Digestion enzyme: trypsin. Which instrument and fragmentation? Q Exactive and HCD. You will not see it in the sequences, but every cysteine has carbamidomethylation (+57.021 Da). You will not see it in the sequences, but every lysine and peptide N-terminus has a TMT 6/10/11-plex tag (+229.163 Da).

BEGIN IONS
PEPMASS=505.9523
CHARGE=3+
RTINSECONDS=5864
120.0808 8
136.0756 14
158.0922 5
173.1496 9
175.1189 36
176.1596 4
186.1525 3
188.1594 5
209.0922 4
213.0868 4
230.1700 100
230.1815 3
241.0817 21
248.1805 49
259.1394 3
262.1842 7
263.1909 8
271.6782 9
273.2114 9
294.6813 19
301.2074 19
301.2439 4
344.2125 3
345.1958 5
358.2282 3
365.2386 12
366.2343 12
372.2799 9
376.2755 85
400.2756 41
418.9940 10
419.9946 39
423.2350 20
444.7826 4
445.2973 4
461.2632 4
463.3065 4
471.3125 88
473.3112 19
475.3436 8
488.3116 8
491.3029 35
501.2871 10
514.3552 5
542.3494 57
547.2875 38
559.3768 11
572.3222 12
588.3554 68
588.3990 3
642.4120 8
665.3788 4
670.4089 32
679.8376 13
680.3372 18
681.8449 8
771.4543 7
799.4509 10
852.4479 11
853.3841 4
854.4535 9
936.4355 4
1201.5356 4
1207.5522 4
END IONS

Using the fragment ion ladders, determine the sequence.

Precursor m/z 505.9523 at 3+ works out to 1514.835 Da neutral mass.

y series, C-terminal residue first, counted from water plus a proton (19.018):
y1 376.2755: +357.2577 = K(+229.16)
y2 491.3029: +115.0274 = D
y3 588.3554: +97.0525 = P
Final y -> MH+: 927.49 = an unresolved gap

b fragments, read from the N-terminus, starting with one proton (1.007):
b1 301.2074: +300.2001 = A with the terminal +229.16
b2 400.2756: +99.0682 = V
b3 471.3125: +71.0369 = A
b4 542.3494: +71.0369 = A
b5 670.4089: +128.0595 = Q
b6 799.4509: +129.0420 = E

Between the cleavages of b 799.4509 and y 588.3554, by the precursor mass: 129.04 = E

Answer: the peptide is AVAAQEEPDK, with calculated mass 1514.835 Da.

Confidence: confident
Marked peaks: 213.0868 is internal PD | 230.1700 is intact tag | 273.2114 is a1 | 294.6813 is y3++ | 301.2074 is b1 | 372.2799 is a2 | 376.2755 is y1 | 400.2756 is b2 | 471.3125 is b3 | 491.3029 is y2 | 514.3552 is a4 | 542.3494 is b4 | 588.3554 is y3 | 642.4120 is a5 | 670.4089 is b5 | 771.4543 is a6 | 799.4509 is b6